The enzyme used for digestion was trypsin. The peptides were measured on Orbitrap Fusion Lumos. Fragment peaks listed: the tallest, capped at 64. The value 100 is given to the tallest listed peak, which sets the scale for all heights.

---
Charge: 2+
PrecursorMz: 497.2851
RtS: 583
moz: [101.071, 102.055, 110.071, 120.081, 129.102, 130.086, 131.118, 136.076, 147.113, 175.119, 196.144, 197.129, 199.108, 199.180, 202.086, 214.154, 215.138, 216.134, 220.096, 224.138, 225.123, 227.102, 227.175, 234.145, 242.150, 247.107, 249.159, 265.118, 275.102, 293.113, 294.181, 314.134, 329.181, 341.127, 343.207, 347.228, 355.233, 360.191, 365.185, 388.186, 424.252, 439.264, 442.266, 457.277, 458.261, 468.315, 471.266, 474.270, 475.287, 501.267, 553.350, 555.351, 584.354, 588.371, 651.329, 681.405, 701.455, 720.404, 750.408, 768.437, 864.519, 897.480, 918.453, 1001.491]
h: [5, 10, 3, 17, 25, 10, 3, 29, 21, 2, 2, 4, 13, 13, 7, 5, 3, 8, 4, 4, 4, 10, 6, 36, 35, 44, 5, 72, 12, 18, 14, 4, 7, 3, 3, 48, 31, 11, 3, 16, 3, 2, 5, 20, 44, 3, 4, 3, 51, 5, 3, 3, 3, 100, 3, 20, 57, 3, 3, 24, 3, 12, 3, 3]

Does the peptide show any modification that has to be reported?
No, nothing to report.

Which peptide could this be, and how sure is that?
1. EYIIQLSK 0.99

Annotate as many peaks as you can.
588.371 [y5] | 265.118 [a2] | 701.455 [y6] | 475.287 [y4] | 347.228 [y3] | 458.261 [y4-NH3] | 234.145 [y2] | 242.150 [internal-IQ] | 355.233 [internal-IIQ] | 136.076 [immonium Y] | 129.102 [y1-H2O] | 147.113 [y1] | 457.277 [y4-H2O] | 293.113 [b2] | 388.186 [b3-H2O] | 199.180 [internal-II-CO] | 275.102 [b2-H2O] | 102.055 [a1] | 130.086 [y1-NH3] | 216.134 [y2-H2O] | 329.181 [internal-QLS] | 227.175 [internal-II] | 214.154 [internal-IQ-CO] | 442.266 [internal-IQLS] | 501.267 [b4-H2O] | 101.071 [immonium Q] | 864.519 [y7] | 468.315 [internal-IIQL] | 424.252 [y7-NH3++]

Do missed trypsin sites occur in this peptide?
No.

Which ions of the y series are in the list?
y1, y2, y3, y4, y5, y6 and y7.